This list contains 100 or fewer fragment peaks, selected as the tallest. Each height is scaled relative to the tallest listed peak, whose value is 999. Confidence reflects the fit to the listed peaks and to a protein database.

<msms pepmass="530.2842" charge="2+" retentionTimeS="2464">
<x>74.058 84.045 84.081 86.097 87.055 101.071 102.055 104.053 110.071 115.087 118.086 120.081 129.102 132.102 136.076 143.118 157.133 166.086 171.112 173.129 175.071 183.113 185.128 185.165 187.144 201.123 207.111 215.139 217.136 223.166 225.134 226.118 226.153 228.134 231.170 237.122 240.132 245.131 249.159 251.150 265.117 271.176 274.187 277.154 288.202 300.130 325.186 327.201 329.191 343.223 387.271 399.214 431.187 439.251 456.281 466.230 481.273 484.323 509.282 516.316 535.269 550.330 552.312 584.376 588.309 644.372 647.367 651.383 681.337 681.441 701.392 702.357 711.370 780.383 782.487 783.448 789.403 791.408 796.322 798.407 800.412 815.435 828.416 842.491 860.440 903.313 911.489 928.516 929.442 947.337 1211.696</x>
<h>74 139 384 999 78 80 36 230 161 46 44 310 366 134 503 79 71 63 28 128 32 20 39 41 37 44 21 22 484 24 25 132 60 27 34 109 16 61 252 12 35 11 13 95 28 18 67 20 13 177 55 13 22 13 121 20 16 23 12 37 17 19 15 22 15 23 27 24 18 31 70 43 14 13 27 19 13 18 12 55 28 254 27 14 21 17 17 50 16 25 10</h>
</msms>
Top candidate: MLNGQEVRL 99%
Modified residues: none; Formula: C44H78N14O14S; Error: -0.4 ppm; Source protein: Beta-2-syntrophin (SNTB2, Q13425); Protein positions: 451-459; Protein's organism: Homo sapiens; Measured neutral mass: 1058.554 Da; Residues the ladder does not order: none
Peak annotations: immonium L/I = 86.097 | a2 = 217.136 | y7 = 815.435 | immonium M = 104.053 | immonium E-H2O = 84.045 | y1 = 132.102 | immonium Q = 101.071 | immonium N = 87.055 | y6 = 701.392 | b2 = 245.131 | y7-NH3 = 798.407 | y3 = 387.271 | y8 = 928.516 | y4 = 516.316 | immonium E = 102.055 | y2 = 288.202 | y5 = 644.372 | int. NGQ = 300.130 | y8-NH3 = 911.489 | y7-H2O^2+ = 399.214 | y2-NH3 = 271.176

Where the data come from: Biological source: Homo sapiens. No protease was added before measurement. Spectrometer: Q Exactive.